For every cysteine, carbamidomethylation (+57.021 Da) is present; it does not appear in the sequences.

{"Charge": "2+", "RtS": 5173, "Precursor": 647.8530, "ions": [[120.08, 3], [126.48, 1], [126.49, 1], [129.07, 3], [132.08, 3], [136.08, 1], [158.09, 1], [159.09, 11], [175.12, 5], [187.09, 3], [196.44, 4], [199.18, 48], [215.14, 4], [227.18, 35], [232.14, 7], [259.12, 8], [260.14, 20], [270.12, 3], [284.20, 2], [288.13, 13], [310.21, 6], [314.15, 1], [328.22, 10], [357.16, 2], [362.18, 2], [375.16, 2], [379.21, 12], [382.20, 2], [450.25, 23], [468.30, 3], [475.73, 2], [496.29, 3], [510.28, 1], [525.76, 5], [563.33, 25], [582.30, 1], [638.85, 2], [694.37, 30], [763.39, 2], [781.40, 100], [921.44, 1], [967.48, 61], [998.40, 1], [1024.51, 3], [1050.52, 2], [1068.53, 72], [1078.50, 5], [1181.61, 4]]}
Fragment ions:
m/z 781.40: y7
m/z 1068.53: y9
m/z 967.48: y8
m/z 199.18: a2
m/z 227.18: b2
m/z 694.37: y6
m/z 563.33: y5
m/z 450.25: y4
m/z 260.14: TW-CO internal
m/z 288.13: TW internal
m/z 379.21: y3
m/z 159.09: imm W
m/z 328.22: b3
m/z 232.14: y2
m/z 310.21: b3-H2O
m/z 525.76: y9-H2O^2
m/z 175.12: y1
m/z 215.14: LT internal
m/z 1181.61: y10
m/z 496.29: b4-H2O
m/z 120.08: imm F
m/z 270.12: TW-H2O internal
m/z 375.16: TWS internal
m/z 362.18: y3-NH3
m/z 382.20: y7-H2O^2
m/z 763.39: y7-H2O
m/z 1050.52: y9-H2O
m/z 475.73: y8-NH3^2
m/z 638.85: prec-H2O^2
m/z 357.16: TWS-H2O internal
m/z 582.30: y10-H2O^2
m/z 158.09: y1-NH3
Suggested sequence: LLTWSMLAFGR 99%
Modified residues: none; Elemental formula: C61H95N15O14S; Monoisotopic mass: 1293.6904 Da; Explained intensity: 93%; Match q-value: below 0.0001; Observed mass: 1293.691 Da; Residues the ladder does not order: none

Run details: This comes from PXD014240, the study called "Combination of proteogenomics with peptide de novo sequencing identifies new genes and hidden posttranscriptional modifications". Origin (species): Sordaria macrospora. Sample conditions: strain: R19027 (wild type); genotype: wild type; genome: PRJNA391581; material: mycelium; time: 7 days; medium: BMM liquid medium; method: trypsin digestion, pH 8. Digestion enzyme: trypsin.